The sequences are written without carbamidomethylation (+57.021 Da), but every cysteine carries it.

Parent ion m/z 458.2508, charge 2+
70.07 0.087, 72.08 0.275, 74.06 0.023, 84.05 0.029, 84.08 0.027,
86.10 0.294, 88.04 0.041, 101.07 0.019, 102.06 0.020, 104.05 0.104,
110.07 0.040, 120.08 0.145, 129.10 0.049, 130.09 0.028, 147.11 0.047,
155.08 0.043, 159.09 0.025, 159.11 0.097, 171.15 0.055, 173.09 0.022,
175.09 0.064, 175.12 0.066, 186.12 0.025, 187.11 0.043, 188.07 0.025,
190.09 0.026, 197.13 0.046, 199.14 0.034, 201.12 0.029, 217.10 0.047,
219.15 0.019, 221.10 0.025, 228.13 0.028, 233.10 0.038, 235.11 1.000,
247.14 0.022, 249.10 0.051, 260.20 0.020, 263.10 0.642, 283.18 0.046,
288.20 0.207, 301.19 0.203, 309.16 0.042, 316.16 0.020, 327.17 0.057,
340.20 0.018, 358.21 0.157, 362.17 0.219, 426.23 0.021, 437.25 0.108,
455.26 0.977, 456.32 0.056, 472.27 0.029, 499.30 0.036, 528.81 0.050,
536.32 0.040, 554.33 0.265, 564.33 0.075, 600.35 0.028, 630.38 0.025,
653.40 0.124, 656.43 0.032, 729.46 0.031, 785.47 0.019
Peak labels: 235.11 -> a2, 455.26 -> y5, 263.10 -> b2, 72.08 -> Imm-V, 554.33 -> y6, 362.17 -> b3, 301.19 -> y3, 358.21 -> y4, 120.08 -> Imm-F, 653.40 -> y7, 70.07 -> Imm-P, 171.15 -> internal VV-CO, 129.10 -> y1-H2O, 147.11 -> y1, 197.13 -> internal VP, 283.18 -> y3-H2O, 187.11 -> y2-NH3, 155.08 -> internal PG, 309.16 -> internal PGPG, 88.04 -> a1, 199.14 -> internal VV, 130.09 -> y1-NH3, 228.13 -> y5(2+), 84.08 -> Imm-K-NH3, 186.12 -> y2-H2O, 247.14 -> internal FV, 219.15 -> internal FV-CO, 340.20 -> y4-H2O
Sequences that fit:
* DFVVPGPGK - firm
Elemental formula: C43H66N10O12
Monoisotopic mass: 914.4862 Da
Error: +1.0 ppm
Cleavages seen: 6 of 8
Source protein: Isocitrate dehydrogenase [NADP] cytoplasmic (IDH1, O75874)
Position in protein: 143-151
Measured neutral mass: 914.487 Da

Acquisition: Organism of origin: Homo sapiens. Spectra were acquired by HCD fragmentation.